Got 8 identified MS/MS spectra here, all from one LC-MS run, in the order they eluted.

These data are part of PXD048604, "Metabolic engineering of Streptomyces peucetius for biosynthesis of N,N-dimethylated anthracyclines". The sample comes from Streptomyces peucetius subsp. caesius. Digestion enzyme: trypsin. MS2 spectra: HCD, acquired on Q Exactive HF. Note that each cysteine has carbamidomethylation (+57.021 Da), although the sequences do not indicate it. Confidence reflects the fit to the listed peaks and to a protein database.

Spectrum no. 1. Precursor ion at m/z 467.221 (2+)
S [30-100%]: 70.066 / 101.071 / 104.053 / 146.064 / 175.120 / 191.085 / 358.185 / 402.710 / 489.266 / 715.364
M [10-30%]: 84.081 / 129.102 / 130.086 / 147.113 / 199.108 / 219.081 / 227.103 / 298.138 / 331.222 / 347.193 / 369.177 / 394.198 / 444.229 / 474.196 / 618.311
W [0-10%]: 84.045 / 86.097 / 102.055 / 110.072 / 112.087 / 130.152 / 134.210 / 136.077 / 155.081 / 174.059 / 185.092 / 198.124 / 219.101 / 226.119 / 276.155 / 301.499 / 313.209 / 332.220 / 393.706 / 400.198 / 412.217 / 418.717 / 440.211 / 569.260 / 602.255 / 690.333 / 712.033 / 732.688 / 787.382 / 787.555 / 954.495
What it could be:
1) MSPEAAAEK	almost certain
Monoisotopic mass: 932.4273 Da | Explained intensity: 59% | Neutral mass: 932.427 Da
Peak labels:
mz,ion
147.113,y1 +K
276.155,y2 +E
347.193,y3 +A
489.266,y5 +AA
618.311,y6 +E
715.364,y7 +P
358.185,y7^2+
219.081,b2 +MS
129.102,y1-H2O
130.086,y1-NH3
191.085,a2
185.092,int. SP
199.108,int. PE-CO
227.103,int. PE
298.138,int. PEA
369.177,int. PEAA
440.211,int. PEAAA
569.260,int. PEAAAE
70.066,Imm-P
84.045,Imm-E-H2O
84.081,Imm-K-NH3
102.055,Imm-E
104.053,Imm-M

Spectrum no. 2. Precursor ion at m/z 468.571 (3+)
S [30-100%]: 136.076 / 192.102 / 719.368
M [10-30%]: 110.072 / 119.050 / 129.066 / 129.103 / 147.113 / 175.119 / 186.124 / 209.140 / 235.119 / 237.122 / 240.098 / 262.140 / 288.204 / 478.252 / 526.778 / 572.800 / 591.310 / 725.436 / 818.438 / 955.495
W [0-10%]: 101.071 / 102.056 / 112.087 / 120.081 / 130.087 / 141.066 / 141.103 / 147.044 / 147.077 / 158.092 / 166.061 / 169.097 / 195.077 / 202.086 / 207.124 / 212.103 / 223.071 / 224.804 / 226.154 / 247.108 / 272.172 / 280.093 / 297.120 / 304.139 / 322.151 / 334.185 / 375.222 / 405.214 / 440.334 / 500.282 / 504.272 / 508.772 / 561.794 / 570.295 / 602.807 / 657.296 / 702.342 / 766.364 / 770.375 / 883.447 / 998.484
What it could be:
1) YTSPHVQSVTER	almost certain
Monoisotopic mass: 1402.6841 Da | Explained intensity: 53% | Neutral mass: 1402.691 Da
Peak labels:
mz,ion
175.119,y1 +R
405.214,y3 +TE
591.310,y5 +SV
719.368,y6 +Q
818.438,y7 +V
955.495,y8 +H
478.252,y8^2+
526.778,y9^2+ +P
570.295,y10^2+ +S
158.092,y1-NH3
702.342,y6-NH3
247.108,b2-H2O
237.122,a2
207.124,int. PH-CO
235.119,int. PH
304.139,int. SPH-H2O
322.151,int. SPH
334.185,int. PHV
101.071,Imm-Q
102.056,Imm-E
110.072,Imm-H
112.087,Imm-R-NH3
136.076,Imm-Y

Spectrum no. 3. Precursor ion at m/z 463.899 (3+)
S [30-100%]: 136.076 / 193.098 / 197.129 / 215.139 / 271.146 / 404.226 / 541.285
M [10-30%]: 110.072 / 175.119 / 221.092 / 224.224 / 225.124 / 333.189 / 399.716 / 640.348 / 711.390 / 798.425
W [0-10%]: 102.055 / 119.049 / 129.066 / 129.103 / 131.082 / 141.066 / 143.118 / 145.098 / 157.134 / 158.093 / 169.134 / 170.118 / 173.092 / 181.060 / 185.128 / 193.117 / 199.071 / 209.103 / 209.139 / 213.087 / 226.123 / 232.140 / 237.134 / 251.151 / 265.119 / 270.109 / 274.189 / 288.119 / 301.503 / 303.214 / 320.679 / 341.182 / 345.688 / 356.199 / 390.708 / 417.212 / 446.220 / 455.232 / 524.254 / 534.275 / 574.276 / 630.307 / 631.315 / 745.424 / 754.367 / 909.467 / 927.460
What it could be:
1) ELGYESAVHATGR	almost certain
Monoisotopic mass: 1388.6684 Da | Explained intensity: 76% | Neutral mass: 1388.675 Da
Peak labels:
mz,ion
175.119,y1 +R
232.140,y2 +G
333.189,y3 +T
404.226,y4 +A
541.285,y5 +H
271.146,y5^2+
640.348,y6 +V
320.679,y6^2+
711.390,y7 +A
356.199,y7^2+
798.425,y8 +S
399.716,y8^2+
927.460,y9 +E
574.276,y11^2+ +GY
158.093,y1-NH3
524.254,y5-NH3
390.708,y8-H2O^2+
909.467,y9-H2O
455.232,y9-H2O^2+
225.124,b2-H2O
102.055,a1
215.139,a2
145.098,int. AT-CO
173.092,int. AT
193.098,int. GY-CO
209.103,int. HA
209.139,int. VH-CO
221.092,int. GY
237.134,int. VH
270.109,int. ESA-H2O
288.119,int. ESA
110.072,Imm-H
136.076,Imm-Y

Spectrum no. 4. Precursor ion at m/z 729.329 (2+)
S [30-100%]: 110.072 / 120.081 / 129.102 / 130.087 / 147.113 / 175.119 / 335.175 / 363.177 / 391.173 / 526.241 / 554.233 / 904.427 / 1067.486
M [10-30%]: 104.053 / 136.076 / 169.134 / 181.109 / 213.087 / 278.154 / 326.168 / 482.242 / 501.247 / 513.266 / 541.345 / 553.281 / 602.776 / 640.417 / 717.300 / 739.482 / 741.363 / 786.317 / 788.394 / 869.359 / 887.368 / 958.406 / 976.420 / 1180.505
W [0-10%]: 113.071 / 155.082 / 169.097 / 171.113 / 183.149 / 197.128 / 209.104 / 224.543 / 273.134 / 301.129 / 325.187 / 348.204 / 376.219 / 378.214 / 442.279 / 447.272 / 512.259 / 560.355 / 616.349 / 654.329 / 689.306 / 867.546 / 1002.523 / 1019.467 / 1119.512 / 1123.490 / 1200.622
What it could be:
1) (pyro)-QAAHYYSTAFGMK	almost certain
Monoisotopic mass: 1456.6445 Da | Explained intensity: 75% | Neutral mass: 1456.643 Da
Peak labels:
mz,ion
147.113,y1 +K
278.154,y2 +M
335.175,y3 +G
482.242,y4 +F
553.281,y5 +A
654.329,y6 +T
741.363,y7 +S
904.427,y8 +Y
1067.486,y9 +Y
602.776,y10^2+ +H
391.173,b4
554.233,b5 +Y
717.300,b6 +Y
976.420,b9 +STA
1123.490,b10 +F
1180.505,b11 +G
129.102,y1-H2O
130.087,y1-NH3
786.317,b7-H2O
887.368,b8-H2O
958.406,b9-H2O
155.082,a2
363.177,a4
526.241,a5
689.306,a6
181.109,int. AH-CO
209.104,int. AH
273.134,int. HY-CO
301.129,int. HY
104.053,Imm-M
110.072,Imm-H
120.081,Imm-F
136.076,Imm-Y

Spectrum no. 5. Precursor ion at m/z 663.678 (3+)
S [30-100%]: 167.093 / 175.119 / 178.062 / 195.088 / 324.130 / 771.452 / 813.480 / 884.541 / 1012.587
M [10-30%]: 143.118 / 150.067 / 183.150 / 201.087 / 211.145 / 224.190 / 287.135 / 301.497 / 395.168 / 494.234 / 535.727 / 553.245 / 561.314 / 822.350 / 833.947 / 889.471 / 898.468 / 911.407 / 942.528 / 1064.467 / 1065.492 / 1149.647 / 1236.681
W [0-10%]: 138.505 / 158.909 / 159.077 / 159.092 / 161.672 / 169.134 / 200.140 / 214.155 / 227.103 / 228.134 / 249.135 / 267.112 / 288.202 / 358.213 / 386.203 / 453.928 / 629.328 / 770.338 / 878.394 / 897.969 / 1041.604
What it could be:
1) GHEAVCVSHQLPIWTVR	almost certain
Monoisotopic mass: 1988.0050 Da | Explained intensity: 58% | Neutral mass: 1988.012 Da
Peak labels:
mz,ion
175.119,y1 +R
561.314,y4 +WTV
771.452,y6 +PI
884.541,y7 +L
1012.587,y8 +Q
1149.647,y9 +H
1236.681,y10 +S
897.969,y15^2+
195.088,b2 +GH
324.130,b3 +E
395.168,b4 +A
494.234,b5 +V
553.245,b10^2+
358.213,y3-NH3
822.350,b8-H2O
167.093,a2
183.150,int. LP-CO
201.087,int. EA
211.145,int. LP
159.092,Imm-W
898.468,y15^2+ isotope

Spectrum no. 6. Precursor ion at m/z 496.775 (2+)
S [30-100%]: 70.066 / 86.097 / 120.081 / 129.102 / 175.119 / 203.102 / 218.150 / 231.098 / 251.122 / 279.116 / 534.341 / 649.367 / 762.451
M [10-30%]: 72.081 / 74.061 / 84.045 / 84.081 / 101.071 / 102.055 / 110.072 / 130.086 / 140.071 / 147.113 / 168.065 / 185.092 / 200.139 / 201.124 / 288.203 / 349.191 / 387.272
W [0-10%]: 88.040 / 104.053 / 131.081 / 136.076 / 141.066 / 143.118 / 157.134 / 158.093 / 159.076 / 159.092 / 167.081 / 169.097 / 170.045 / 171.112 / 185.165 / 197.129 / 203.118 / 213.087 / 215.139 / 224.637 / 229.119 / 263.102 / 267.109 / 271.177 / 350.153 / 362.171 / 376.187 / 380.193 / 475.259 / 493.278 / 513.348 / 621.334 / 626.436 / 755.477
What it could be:
1) TEIDFVIR	almost certain
Monoisotopic mass: 991.5338 Da | Explained intensity: 55% | Neutral mass: 991.535 Da
Peak labels:
mz,ion
175.119,y1 +R
288.203,y2 +I
387.272,y3 +V
534.341,y4 +F
649.367,y5 +D
762.451,y6 +I
231.098,b2 +TE
158.093,y1-NH3
271.177,y2-NH3
213.087,b2-H2O
74.061,a1
203.102,a2
201.124,int. ID-CO
229.119,int. ID
263.102,int. DF
362.171,int. DFV
376.187,int. IDF
72.081,Imm-V
84.045,Imm-E-H2O
86.097,Imm-L/I
88.040,Imm-D
102.055,Imm-E
120.081,Imm-F
Probable second peptide in the scan: HEILQLELLRPK (3+), giving y1 147.113, b2 267.109, b3 380.193, b4 493.278, y4 513.348, b5 621.334, y5 626.436, y6 755.477

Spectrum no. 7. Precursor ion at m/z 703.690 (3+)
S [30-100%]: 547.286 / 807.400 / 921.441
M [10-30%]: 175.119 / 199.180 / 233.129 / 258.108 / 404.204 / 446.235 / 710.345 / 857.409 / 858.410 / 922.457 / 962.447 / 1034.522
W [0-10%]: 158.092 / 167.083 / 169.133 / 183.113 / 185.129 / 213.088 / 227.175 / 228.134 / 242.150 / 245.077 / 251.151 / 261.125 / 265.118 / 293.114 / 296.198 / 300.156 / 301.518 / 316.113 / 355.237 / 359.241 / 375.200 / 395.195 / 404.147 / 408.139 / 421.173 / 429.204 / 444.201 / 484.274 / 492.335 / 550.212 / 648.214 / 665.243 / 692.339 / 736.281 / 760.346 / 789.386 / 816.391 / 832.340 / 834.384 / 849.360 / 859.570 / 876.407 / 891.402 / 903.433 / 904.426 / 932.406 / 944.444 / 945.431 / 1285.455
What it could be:
1) LIQEYEDALLNPYTAAER	almost certain
Monoisotopic mass: 2108.0426 Da | Explained intensity: 75% | Neutral mass: 2108.048 Da
Peak labels:
mz,ion
175.119,y1 +R
375.200,y3 +AE
446.235,y4 +A
547.286,y5 +T
710.345,y6 +Y
807.400,y7 +P
404.204,y7^2+
921.441,y8 +N
1034.522,y9 +L
227.175,b2 +LI
355.237,b3 +Q
484.274,b4 +E
891.402,b7 +YED
962.447,b8 +A
158.092,y1-NH3
429.204,y4-NH3
692.339,y6-H2O
789.386,y7-H2O
395.195,y7-H2O^2+
903.433,y8-H2O
904.426,y8-NH3
944.444,b8-H2O
945.431,b8-NH3
199.180,a2
185.129,int. AL
228.134,int. LN
233.129,int. PY-CO
242.150,int. IQ
245.077,int. ED
258.108,int. QE
261.125,int. PY
265.118,int. YT
293.114,int. EY
300.156,int. DAL
316.113,int. EDA
408.139,int. YED
421.173,int. QEY
550.212,int. QEYE

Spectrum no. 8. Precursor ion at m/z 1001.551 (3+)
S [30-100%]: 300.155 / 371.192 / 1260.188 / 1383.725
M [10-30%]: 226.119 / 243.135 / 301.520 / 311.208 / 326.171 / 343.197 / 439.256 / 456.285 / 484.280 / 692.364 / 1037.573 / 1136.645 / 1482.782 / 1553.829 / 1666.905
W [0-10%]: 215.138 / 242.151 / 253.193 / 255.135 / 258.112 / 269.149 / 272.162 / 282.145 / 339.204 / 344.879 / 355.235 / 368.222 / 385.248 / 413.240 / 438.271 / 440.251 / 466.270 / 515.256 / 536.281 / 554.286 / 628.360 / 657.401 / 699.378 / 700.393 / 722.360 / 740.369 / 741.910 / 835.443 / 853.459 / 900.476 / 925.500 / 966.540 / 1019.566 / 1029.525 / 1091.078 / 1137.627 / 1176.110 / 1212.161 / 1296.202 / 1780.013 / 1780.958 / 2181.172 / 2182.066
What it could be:
1) LGELAPAGIGGTWLLAVPEKENEQIAAVR	highly likely
Monoisotopic mass: 3001.6237 Da | Explained intensity: 72% | Neutral mass: 3001.631 Da
Peak labels:
mz,ion
657.401,y6
900.476,y8 +NE
1029.525,y9 +E
1383.725,y12 +PEK
692.364,y12^2+
1482.782,y13 +V
741.910,y13^2+
1553.829,y14 +A
1666.905,y15 +L
1780.013,y16 +L
2181.172,y20
1091.078,y20^2+
1260.188,y24^2+
300.155,b3 +LGE
413.240,b4 +L
484.280,b5 +A
1037.573,b12
282.145,b3-H2O
466.270,b5-H2O
1019.566,b12-H2O
272.162,a3
456.285,a5
215.138,int. EL-CO
226.119,int. PAG
242.151,int. QI
243.135,int. EL
326.171,int. VPE
339.204,int. PAGI
355.235,int. IAAV
371.192,int. EQI